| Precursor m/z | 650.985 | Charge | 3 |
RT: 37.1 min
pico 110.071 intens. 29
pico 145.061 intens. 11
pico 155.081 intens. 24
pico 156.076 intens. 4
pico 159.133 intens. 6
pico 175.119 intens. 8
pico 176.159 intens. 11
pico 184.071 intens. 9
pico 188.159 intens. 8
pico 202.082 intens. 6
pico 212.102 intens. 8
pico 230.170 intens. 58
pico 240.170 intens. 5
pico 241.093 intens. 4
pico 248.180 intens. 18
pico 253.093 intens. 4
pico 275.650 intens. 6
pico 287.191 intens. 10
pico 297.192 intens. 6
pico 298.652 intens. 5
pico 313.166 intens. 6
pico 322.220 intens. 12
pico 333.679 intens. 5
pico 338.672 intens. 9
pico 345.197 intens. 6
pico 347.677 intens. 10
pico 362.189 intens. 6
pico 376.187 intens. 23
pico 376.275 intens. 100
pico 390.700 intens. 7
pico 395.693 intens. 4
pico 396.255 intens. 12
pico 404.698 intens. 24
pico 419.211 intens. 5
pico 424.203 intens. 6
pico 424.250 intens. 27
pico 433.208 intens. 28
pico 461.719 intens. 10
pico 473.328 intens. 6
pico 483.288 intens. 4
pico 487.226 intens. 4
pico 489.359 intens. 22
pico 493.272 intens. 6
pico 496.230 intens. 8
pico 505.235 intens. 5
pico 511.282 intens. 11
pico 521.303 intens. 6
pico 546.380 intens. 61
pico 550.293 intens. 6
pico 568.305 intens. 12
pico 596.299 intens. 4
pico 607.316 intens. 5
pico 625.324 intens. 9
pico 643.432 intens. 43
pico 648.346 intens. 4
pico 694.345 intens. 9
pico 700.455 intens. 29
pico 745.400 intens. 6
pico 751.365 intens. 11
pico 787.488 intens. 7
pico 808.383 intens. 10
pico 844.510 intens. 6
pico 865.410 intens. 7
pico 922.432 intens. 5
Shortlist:
  (+229.16)-GHSGGS(+79.97)GGGGSGSGPGIK(+229.16) [99%]
Modifications: a TMT 6/10/11-plex tag on the N-terminus, phosphorylation on S6 and a TMT 6/10/11-plex tag on K18 | Explained intensity: 80% | Bond coverage: 12 of 17 | Protein match: Fibronectin type III domain-containing protein 3B (FNDC3B, Q53EP0) | Organism: Homo sapiens | Order not shown by the fragments: S6-S11
Peak identities:
y1: 376.28
y2: 489.36
y3: 546.38
y4: 643.43
y4 2+: 322.22
y5: 700.46
y6: 787.49
y7: 844.51
b1: 287.19
b2: 424.25
b3: 511.28
b4: 568.31
b5: 625.32
b5 2+: 313.17
b3-H2O: 493.27
b4-H2O: 550.29
b4-H2O 2+: 275.65
b5-H2O: 607.32
b6-H3PO4: 694.35
b6-H3PO4 2+: 347.68
b7-H3PO4: 751.37
b7-H3PO4 2+: 376.19
b8-H3PO4: 808.38
b8-H3PO4 2+: 404.70
b9-H3PO4: 865.41
b9-H3PO4 2+: 433.21
b10-H3PO4: 922.43
b10-H3PO4 2+: 461.72
b11-H3PO4 2+: 505.24
a2: 396.26
a3: 483.29
internal SG: 145.06
internal GP: 155.08
internal SGG-H2O: 184.07
internal SGG: 202.08
internal GPG: 212.10
H immonium: 110.07
whole tag: 230.17

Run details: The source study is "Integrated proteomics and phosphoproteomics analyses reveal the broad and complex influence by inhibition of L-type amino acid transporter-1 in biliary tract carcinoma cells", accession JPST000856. The sample was obtained from Homo sapiens. The sample: strain: KKU-100; material: biliary tract cancer cells; extract: IMAC phosphopeptide enrichment. The proteins underwent trypsin digestion. Run on Q Exactive.